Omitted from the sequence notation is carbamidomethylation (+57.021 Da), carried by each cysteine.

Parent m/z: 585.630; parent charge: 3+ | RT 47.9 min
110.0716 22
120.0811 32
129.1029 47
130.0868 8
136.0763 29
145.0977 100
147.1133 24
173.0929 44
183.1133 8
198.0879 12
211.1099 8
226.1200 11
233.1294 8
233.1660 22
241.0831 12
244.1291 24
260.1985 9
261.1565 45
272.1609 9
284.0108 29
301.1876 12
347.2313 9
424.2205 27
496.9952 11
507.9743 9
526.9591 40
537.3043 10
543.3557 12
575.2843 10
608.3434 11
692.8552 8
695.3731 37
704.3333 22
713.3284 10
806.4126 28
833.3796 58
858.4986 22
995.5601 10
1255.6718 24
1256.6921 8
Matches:
1. M(ox)KADLEEVQSALYNK, 99%
Modifications: oxidation on M1
Chemical formula: C75H123N19O27S
Calculated monoisotopic mass: 1753.8557 Da
Intensity explained: 44%
Backbone bonds with an ion: 9 of 14
Protein match: Kinesin-like protein KIF15 (KIF15, Q9NS87)
Residues whose order the peaks leave open: M1-L5, V8-Q9
Fragment matches:
| m/z | ion |
|---|---|
| 833.3796 | b7 |
| 129.1029 | y1-18 |
| 261.1565 | y2 |
| 695.3731 | y6 |
| 136.0763 | immonium Y |
| 806.4126 | y7-17 |
| 424.2205 | y3 |
| 147.1133 | y1 |
| 244.1291 | y2-17 |
| 704.3333 | b6 |
| 608.3434 | y5 |
| 537.3043 | y4 |
| 575.2843 | b5 |
| 272.1609 | SAL internal |
| 130.0868 | y1-17 |

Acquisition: Sample origin: Homo sapiens. The digesting enzyme was trypsin. The method of fragmentation was HCD.